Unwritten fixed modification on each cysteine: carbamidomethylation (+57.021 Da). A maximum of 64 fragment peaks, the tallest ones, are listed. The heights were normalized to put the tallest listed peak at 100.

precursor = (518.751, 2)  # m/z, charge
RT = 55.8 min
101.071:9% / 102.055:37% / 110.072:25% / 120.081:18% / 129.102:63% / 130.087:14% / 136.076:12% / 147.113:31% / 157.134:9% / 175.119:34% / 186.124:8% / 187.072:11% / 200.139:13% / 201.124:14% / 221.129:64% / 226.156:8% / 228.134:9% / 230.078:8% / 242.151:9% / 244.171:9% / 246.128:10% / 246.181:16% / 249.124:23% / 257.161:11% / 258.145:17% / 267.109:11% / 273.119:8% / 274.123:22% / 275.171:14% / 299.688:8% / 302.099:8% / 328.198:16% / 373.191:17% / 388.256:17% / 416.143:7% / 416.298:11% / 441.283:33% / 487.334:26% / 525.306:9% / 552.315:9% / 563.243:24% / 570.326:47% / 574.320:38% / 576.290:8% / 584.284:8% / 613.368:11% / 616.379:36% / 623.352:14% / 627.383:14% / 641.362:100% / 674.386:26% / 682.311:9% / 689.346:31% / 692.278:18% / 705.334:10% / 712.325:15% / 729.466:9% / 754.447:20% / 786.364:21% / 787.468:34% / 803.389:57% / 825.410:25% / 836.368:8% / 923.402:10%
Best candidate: LSMEQICR (90%)
Modifications: only the fixed ones | Formula: C41H73N13O14S2 | Calculated mass: 1035.4841 Da | Bond coverage: 5 of 7 | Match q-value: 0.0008 | From protein: Serine/threonine-protein kinase SIK3 (Sik3, Q6P4S6) | Precursor neutral mass: 1035.487 Da
Identified fragments:
ion	m/z
immonium Q	101.071
immonium E	102.055
y1	175.119
b2	201.124
y4	576.290
y5	705.334
y6	836.368
y7	923.402
Likely interfering peptide: KGAAIEALNDGELQK, 3+, precursor 519.62. Ions: y1 147.113, b2 186.124, b3 257.161, y2 275.171, b4 328.198, y3 388.256, b5 441.283, b6 570.326, y5 574.320, b7 641.362, y6 689.346, b8 754.447, y7 803.389

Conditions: The specimen is from Mus musculus. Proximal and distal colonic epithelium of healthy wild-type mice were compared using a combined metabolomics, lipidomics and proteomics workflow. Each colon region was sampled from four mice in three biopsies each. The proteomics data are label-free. Sample conditions: genotype: wild type; health: healthy. The sample was digested using trypsin. Instrument: Q Exactive HF-X, HCD.